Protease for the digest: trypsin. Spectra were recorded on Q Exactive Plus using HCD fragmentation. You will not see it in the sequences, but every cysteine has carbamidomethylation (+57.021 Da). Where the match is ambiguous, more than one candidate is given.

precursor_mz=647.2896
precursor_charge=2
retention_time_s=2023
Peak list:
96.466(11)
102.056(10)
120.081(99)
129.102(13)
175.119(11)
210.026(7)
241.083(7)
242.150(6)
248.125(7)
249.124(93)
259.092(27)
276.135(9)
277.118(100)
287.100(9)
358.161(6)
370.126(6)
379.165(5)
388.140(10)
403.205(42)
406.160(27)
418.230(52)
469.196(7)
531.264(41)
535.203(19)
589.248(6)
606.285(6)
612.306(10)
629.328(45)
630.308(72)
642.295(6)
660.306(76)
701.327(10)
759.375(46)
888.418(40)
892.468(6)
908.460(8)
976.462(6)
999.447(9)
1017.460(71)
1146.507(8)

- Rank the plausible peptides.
  FEEEVEQGGNR
P(correct): 99%
Close rivals: nothing close

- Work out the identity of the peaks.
  E immonium	102.06
F immonium	120.08
y1	175.12
int EE-H2O	241.08
a2	249.12
int EE	259.09
b2	277.12
int EEV	358.16
y4	403.21
b3	406.16
y5	531.26
b4	535.20
y6-H2O	642.30
y6	660.31
y7	759.38
y8	888.42
y9-H2O	999.45
y9	1017.46
y10	1146.51

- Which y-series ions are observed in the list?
  y1, y4, y5, y6, y7, y8, y9 and y10.

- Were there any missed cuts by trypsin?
  None.

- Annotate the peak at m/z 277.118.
  That peak, m/z 277.118, is b2: the first 2 residues (FE), charge 1+.